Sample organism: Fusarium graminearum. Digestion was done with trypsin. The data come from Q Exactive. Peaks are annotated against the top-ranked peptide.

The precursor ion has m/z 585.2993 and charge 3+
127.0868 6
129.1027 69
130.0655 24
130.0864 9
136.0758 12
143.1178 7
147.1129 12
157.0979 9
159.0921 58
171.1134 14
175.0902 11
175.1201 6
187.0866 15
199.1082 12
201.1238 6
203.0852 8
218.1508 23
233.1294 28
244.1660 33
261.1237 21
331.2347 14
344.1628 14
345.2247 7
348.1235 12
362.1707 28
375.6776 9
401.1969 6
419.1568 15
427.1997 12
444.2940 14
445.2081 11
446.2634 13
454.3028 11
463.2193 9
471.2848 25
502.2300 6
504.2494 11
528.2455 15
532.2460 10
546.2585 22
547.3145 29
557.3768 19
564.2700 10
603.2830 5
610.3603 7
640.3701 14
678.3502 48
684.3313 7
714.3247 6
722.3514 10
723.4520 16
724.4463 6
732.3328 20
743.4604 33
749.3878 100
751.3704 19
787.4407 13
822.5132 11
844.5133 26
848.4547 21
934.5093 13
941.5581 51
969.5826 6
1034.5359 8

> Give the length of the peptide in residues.
Residues: 16.

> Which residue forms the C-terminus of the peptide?
K, lysine.

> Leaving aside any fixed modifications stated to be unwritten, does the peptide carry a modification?
The answer is no.

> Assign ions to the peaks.
| m/z | ion |
|---|---|
| 147.1129 | y1 +K |
| 218.1508 | y2 +A |
| 331.2347 | y3 +I |
| 446.2634 | y4 +D |
| 547.3145 | y5 +T |
| 678.3502 | y6 +M |
| 749.3878 | y7 +A |
| 848.4547 | y8 +V |
| 1034.5359 | y9 +W |
| 157.0979 | b2 +GV |
| 130.0864 | y1-NH3 |
| 201.1238 | y2-NH3 |
| 129.1027 | a2 |
| 344.1628 | int. PYT-H2O |
| 348.1235 | int. MTD |
| 362.1707 | int. PYT |
| 463.2193 | int. PYTT |
| 564.2700 | int. PYTTT |
| 136.0758 | imm Y |
| 159.0921 | imm W |

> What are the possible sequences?
- GVPYTTTWVAMTDIAK [99%]

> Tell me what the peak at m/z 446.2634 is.
m/z 446.2634 is assigned as y4, that is, the last 4 residues (DIAK), charge 1+.

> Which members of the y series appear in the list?
y1, y2, y3, y4, y5, y6, y7, y8 and y9.